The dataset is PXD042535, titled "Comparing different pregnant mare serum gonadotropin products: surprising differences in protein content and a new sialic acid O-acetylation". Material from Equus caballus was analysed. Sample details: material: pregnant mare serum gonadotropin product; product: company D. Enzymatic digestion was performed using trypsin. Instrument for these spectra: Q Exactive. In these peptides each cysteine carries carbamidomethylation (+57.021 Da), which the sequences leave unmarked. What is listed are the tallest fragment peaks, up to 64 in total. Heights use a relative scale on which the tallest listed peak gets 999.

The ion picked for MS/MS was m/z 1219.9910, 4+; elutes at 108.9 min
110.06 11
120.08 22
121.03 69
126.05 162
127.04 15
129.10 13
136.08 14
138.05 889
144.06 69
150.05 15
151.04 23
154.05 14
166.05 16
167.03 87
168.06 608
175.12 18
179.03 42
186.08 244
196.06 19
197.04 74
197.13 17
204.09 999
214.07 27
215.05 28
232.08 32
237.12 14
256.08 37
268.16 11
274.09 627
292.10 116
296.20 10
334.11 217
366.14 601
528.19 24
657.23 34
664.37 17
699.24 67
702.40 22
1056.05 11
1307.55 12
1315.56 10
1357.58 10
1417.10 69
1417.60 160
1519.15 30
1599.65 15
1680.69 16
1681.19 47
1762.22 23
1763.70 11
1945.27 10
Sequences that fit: unidentified
Measured neutral mass: 4875.935 Da